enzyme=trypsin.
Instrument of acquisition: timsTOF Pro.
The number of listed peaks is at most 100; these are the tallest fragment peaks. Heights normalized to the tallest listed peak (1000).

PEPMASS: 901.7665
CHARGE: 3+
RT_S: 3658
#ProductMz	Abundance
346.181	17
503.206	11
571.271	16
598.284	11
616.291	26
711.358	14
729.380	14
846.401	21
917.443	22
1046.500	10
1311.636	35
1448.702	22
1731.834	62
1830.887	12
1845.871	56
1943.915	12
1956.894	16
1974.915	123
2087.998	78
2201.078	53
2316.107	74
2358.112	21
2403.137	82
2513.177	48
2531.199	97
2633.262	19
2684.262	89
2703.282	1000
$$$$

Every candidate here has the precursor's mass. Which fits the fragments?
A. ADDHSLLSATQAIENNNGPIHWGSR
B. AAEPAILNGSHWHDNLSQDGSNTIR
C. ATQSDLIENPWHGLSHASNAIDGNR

C = ATQSDLIENPWHGLSHASNAIDGNR. Ion matches (b and y): 0 for A, 0 for B and 18 for C.

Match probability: 99%
Fragment ions: y3 (346.181), y8 (846.401), y9 (917.443), y11++ (571.271), y13 (1311.636), y14 (1448.702), y16 (1731.834), y17 (1845.871), y18 (1974.915), y19 (2087.998), y20 (2201.078), y21 (2316.107), y22 (2403.137), y23 (2531.199), b5 (503.206), b6 (616.291), b7 (729.380), b22 (2358.112), y18-H2O (1956.894), y23-H2O (2513.177), b6-H2O (598.284), prec (2703.282)